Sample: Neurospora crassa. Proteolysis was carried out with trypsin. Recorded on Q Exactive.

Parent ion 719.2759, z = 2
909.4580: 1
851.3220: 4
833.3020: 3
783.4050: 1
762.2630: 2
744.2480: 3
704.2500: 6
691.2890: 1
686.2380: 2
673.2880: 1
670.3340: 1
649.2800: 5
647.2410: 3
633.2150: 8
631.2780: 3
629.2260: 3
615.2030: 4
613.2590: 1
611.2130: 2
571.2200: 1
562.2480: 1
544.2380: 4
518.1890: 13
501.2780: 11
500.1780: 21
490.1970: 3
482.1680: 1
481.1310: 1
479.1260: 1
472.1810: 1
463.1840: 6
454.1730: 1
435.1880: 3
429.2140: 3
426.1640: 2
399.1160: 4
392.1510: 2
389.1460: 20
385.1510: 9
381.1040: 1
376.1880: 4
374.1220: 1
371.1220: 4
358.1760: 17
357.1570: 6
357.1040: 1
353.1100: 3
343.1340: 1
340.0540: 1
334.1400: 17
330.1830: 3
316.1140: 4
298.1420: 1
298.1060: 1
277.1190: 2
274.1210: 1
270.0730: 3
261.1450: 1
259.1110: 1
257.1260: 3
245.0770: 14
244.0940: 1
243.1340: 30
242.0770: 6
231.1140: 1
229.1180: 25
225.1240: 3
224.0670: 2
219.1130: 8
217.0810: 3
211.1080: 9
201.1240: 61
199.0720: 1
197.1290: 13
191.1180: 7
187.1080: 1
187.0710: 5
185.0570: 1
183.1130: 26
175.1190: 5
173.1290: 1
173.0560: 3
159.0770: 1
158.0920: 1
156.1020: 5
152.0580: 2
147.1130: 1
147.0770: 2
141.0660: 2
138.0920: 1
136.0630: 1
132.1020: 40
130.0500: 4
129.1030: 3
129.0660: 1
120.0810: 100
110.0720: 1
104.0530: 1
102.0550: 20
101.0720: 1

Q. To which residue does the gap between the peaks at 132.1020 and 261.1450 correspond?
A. The gap amounts to 129.0430; the matching residue is glutamate (E) at residue mass 129.0426.

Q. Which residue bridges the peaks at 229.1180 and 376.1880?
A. The distance between the peaks is 147.0700, which fits the residue mass of phenylalanine (F), 147.0684.

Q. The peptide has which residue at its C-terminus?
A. Leucine or isoleucine (L/I).

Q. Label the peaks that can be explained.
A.
* 102.06 = a1
* 120.08 = F immonium
* 132.10 = y1
* 159.08 = int. AD-28
* 173.06 = int. GD
* 187.07 = int. AD
* 191.12 = int. FA-28
* 201.12 = a2
* 211.11 = b2-18
* 217.08 = int. DE-28
* 219.11 = int. FA
* 229.12 = b2
* 243.13 = y2-18
* 245.08 = int. DE
* 261.15 = y2
* 277.12 = int. EF
* 298.11 = int. ADE-18
* 316.11 = int. ADE
* 334.14 = int. FAD
* 340.05 = int. S[Phospho]GD
* 358.18 = b3-18
* 376.19 = b3
* 429.21 = b4-18
* 463.18 = int. FADE
* 544.24 = b5-18
* 562.25 = b5
* 649.28 = y6-98
* 673.29 = b6-18
* 691.29 = b6

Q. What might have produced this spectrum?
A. EVFADEFS[Phospho]GDEL
Confidence in the match: 99%

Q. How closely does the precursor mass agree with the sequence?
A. The theoretical value, m/z 719.2765, yields a relative error of -0.9 ppm.

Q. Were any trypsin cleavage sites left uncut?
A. No, none.

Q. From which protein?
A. AMP-binding enzyme (NCU02107, Q7SDM6), residues 607 to 618.

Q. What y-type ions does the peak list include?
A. y1 and y2.